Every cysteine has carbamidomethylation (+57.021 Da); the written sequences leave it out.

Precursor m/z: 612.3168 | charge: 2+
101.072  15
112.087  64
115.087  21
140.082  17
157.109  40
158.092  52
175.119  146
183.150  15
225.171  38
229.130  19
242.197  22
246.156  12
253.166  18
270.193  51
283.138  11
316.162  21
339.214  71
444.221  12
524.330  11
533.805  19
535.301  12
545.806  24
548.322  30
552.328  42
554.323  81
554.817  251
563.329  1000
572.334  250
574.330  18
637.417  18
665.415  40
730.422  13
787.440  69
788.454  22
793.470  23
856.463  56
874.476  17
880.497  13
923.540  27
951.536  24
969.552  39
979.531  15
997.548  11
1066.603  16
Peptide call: RLS[Phospho]GGVLQSAR - high, 99%
Formula: C47H87N18O18P | Matched intensity: 68% | Organism: Neurospora crassa | Neutral mass: 1222.619 Da | Residues whose order the peaks leave open: R1-L2, G5-V6, L7-S9
Matched peaks: 175.119 [y1]; 246.156 [y2]; 574.330 [y5]; 730.422 [y7]; 787.440 [y8]; 270.193 [b2]; 157.109 [y1-H2O]; 158.092 [y1-NH3]; 229.130 [y2-NH3]; 316.162 [y3-NH3]; 444.221 [y4-NH3]; 856.463 [y9-H3PO4]; 969.552 [y10-H3PO4]; 253.166 [b2-NH3]; 339.214 [b3-H3PO4]; 552.328 [b6-H3PO4]; 665.415 [b7-H3PO4]; 793.470 [b8-H3PO4]; 880.497 [b9-H3PO4]; 951.536 [b10-H3PO4]; 242.197 [a2]; 563.329 [precursor-H3PO4^2]; 101.072 [Q immonium]; 112.087 [R-NH3 immonium]

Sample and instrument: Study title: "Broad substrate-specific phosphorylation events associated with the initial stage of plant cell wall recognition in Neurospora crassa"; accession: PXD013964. The origin of the sample is Neurospora crassa. Sample details: strain: FGSC 2489; genotype: wild type; medium: Vogel's salts, pre-grown on 2% sucrose; treatment: D-glucose; dose: 2 mM; time: 2 minute; extract: IMAC phosphopeptide enrichment. Digestion protease: trypsin. Instrument for these spectra: Q Exactive.